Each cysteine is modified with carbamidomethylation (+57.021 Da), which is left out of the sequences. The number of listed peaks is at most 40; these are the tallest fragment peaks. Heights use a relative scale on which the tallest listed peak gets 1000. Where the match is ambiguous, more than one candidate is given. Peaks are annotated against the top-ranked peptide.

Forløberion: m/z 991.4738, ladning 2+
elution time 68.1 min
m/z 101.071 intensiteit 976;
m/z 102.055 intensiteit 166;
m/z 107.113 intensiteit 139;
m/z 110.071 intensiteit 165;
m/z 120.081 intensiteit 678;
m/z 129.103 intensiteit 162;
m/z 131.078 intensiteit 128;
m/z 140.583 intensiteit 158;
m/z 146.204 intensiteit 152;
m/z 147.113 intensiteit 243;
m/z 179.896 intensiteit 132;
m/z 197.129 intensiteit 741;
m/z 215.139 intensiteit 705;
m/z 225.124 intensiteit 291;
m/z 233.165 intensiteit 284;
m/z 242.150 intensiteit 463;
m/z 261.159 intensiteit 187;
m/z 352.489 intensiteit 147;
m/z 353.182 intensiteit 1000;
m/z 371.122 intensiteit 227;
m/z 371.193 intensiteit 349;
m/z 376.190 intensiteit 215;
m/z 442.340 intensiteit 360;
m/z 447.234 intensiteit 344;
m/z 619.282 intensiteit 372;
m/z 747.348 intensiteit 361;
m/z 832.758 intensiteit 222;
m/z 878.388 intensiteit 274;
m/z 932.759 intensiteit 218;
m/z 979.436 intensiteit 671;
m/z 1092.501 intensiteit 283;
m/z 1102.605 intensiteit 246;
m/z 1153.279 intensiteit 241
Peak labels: 147.113 y1, 447.234 y3, 619.282 y5, 747.348 y7, 878.388 y8, 979.436 y9, 1092.501 y10, 371.193 b3, 129.103 y1-H2O, 225.124 b2-H2O, 353.182 b3-H2O, 102.055 a1, 215.139 a2, 233.165 internal LF-CO, 242.150 internal LQ, 261.159 internal LF, 376.190 internal DLF, 101.071 immonium Q, 120.081 immonium F
Best match: ELQSGDLFITMGAGDNWK - high, 90%
Mods: none
Monoisotopic mass: 1980.9251 Da
Error: +4.0 ppm
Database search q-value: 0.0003
From protein: UDP-N-acetylmuramate--L-alanine ligase (murC, A0AAE6M749)
Location: 451-468
Neutral mass: 1980.933 Da
Order not shown by the fragments: E1-Q3, S4-F8, G12-A13, G14-D15, N16-W17

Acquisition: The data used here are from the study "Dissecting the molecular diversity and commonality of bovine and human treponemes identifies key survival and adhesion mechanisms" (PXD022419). Conditions of this sample: material: cell pellet. Protease used: trypsin. Recorded on Q Exactive.